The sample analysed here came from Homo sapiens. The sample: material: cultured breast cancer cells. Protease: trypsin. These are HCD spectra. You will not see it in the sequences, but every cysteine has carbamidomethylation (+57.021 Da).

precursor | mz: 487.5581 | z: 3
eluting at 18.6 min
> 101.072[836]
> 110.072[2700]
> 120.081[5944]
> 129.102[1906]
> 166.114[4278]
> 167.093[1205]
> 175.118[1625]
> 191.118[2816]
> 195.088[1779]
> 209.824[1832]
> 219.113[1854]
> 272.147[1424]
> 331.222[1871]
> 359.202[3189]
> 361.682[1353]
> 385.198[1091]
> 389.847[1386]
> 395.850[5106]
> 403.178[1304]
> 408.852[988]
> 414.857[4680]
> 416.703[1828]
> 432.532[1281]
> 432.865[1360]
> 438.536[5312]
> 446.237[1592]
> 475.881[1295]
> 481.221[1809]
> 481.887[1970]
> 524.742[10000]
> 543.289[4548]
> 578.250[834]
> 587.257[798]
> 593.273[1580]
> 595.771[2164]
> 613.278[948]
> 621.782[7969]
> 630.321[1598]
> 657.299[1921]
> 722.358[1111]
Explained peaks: 110.07 [immonium H], 120.08 [immonium F], 166.11 [y2 2+], 167.09 [internal GH-CO], 175.12 [y1], 191.12 [a2], 195.09 [internal GH], 219.11 [b2], 331.22 [y2], 395.85 [y12 3+], 414.86 [y13 3+], 416.70 [y9 2+], 438.54 [y14 3+], 481.22 [y10 2+], 481.89 [parent-NH3 3+], 524.74 [y11 2+], 593.27 [y12 2+], 613.28 [y13-NH3 2+], 621.78 [y13 2+], 657.30 [y14 2+]
Potential peptides: {"FAGHSEAGGGSGDRR": "firm"}
Modified residues: none; Molecular formula: C58H89N23O22; Theoretical neutral mass: 1459.6553 Da; Share of listed intensity explained: 68%